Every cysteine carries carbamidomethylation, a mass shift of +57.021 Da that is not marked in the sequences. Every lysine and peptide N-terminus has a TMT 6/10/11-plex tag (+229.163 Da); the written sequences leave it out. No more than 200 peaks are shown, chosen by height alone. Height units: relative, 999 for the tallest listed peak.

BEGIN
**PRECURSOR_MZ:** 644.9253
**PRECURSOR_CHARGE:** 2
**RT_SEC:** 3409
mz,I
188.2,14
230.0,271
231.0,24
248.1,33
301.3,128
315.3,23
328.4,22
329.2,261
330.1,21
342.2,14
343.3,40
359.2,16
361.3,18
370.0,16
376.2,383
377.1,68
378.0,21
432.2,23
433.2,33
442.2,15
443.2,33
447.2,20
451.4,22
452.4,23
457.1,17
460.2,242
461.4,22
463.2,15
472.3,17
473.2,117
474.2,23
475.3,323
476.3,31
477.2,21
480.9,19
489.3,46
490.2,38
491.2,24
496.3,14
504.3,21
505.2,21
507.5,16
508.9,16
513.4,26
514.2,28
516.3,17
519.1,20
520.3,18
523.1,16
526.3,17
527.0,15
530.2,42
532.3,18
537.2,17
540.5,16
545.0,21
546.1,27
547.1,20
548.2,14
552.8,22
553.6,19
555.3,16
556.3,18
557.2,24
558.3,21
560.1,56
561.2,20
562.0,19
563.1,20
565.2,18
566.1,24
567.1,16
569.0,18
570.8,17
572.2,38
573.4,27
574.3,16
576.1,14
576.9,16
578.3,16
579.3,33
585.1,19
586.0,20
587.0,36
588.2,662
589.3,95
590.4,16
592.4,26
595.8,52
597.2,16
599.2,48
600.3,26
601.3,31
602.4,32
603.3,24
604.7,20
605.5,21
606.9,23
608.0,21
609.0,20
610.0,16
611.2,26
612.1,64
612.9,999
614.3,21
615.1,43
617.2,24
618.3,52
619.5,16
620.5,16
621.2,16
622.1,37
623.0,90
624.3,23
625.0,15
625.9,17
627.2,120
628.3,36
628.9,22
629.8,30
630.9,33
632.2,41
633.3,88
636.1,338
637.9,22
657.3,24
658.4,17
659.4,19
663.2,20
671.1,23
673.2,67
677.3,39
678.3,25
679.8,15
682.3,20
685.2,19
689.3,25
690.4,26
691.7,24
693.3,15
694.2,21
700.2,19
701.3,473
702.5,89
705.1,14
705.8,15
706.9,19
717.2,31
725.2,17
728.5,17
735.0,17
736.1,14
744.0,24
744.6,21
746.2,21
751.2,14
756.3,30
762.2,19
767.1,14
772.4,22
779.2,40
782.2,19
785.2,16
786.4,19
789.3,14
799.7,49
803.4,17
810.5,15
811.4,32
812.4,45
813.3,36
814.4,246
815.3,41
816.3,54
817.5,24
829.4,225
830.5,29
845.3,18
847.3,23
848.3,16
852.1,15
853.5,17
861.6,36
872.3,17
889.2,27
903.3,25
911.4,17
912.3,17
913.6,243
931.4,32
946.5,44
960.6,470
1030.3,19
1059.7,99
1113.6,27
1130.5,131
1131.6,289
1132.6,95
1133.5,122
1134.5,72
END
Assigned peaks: 376.2 is y_1+ +K; 475.3 is y_2+ +V; 829.4 is y_5+ +QII; 960.6 is y_6+ +M; 329.2 is b_1+ +V; 460.2 is b_2+ +M; 588.2 is b_3+ +Q; 814.4 is b_5+ +II; 913.6 is b_6+ +V; 301.3 is a_1+; 432.2 is a_2+; 701.3 is b_4+ or y_4+; 636.1 is parent-H2O++; 377.1 is y_1+ isotope; 461.4 is b_2+ isotope; 476.3 is y_2+ isotope; 589.3 is b_3+ isotope; 815.3 is b_5+ isotope; 830.5 is y_5+ isotope
Best match: VMQIIVK 0.95
Mods: only the fixed ones; Elemental formula: C54[13C]8H111N11[15N]2O13S; Intensity explained: 39%; Order not shown by the fragments: none

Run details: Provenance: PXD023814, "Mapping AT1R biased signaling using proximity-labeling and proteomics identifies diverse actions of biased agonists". Sample source (organism): Homo sapiens. Doxycycline-induced AT1R-APEX cells, biotin-phenol/H2O2 labeling, TCA precipitation, streptavidin enrichment, LysC/trypsin on-bead digestion, SL-TMT labeling and pooling, Sep-Pak C18; Orbitrap Fusion / Fusion Lumos LC-MS/MS. Recorded for this sample: material: cells (streptavidin-enriched proximity-labeled proteins); genotype: doxycycline-inducible AT1R-APEX overexpression; extract: biotin-streptavidin enrichment; method: TMT multiplexed labeling, Orbitrap. Proteolytic enzyme: trypsin. How were the ions fragmented? By CID. Fragment tolerance: 0.5 m/z.